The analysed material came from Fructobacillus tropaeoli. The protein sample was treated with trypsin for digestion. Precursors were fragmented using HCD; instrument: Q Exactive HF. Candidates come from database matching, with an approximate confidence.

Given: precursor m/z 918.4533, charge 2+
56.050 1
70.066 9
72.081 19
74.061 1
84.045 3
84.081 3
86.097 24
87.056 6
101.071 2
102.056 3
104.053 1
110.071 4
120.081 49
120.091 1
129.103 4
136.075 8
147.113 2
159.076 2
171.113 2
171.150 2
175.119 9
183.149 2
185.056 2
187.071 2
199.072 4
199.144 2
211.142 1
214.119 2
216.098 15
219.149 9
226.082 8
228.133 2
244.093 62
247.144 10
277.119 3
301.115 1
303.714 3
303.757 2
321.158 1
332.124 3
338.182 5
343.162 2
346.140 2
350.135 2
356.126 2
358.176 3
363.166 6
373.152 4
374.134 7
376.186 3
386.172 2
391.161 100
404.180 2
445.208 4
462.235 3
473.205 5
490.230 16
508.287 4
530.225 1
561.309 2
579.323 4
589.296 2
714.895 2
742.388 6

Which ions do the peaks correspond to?
72.081 immonium V, 84.045 immonium E-H2O, 86.097 immonium L/I, 87.056 a1, 102.056 immonium E, 120.081 immonium F, 136.075 immonium Y, 171.113 int(GL), 171.150 int(VV-CO), 175.119 y1, 199.144 int(VV), 216.098 a2, 219.149 int(FV-CO), 226.082 b2-H2O, 244.093 b2, 247.144 int(FV), 277.119 int(EF), 321.158 y2-NH3, 338.182 y2, 350.135 int(DYA), 358.176 int(EFV-H2O), 363.166 a3, 373.152 b3-H2O, 374.134 b3-NH3, 376.186 int(EFV), 391.161 b3, 462.235 a4, 473.205 b4-NH3, 490.230 b4, 508.287 y4, 579.323 y5, 589.296 b5, 742.388 y6

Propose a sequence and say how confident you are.
NEFVVGYGLDYAGLYR
Certainty: near certain

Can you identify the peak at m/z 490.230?
For m/z 490.230, the assignment is b4: the first 4 residues (NEFV), charge 1+.

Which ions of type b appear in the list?
b2, b3, b4 and b5.